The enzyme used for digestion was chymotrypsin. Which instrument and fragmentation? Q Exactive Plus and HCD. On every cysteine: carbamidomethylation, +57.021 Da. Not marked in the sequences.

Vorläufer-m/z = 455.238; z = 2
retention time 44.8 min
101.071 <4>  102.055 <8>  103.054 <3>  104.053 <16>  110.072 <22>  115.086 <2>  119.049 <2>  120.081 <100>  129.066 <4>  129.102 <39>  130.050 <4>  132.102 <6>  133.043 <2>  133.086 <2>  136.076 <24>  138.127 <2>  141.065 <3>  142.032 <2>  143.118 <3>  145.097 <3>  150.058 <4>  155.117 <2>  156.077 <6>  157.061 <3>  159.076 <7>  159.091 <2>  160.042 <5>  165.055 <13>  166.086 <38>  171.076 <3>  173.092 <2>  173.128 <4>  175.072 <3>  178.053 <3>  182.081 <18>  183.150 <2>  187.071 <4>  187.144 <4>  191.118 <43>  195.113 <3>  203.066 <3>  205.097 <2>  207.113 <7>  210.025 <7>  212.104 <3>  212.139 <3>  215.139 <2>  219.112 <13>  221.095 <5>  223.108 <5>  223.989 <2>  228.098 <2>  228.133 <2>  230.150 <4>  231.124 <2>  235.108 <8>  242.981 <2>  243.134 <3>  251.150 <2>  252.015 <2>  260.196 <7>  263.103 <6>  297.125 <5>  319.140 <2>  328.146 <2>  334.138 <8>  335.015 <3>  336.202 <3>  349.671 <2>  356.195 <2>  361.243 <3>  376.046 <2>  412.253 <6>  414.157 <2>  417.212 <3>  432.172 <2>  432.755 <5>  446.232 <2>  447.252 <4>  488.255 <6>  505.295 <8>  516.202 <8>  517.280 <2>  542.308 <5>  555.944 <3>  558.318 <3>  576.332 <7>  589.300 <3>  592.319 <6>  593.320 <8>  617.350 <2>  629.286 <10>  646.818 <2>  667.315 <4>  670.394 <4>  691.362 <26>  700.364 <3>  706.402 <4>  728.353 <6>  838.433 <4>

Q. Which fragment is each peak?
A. 120.081 (immonium F); 191.118 (a2); 691.362 (y7); 219.112 (b2); 334.138 (b3); 505.295 (y5); 576.332 (y6); 260.196 (y2); 132.102 (y1); 838.433 (y8); 361.243 (y3); 558.318 (y6-H2O); 446.232 (precursor-H2O^2)

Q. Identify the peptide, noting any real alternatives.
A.
1) AFDASGTKL, secure

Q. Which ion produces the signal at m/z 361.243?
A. Ion y3 is the peak at m/z 361.243: the last 3 residues (TKL), charge 1+.

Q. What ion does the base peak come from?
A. m/z 120.081 = immonium F; the immonium ion of phenylalanine.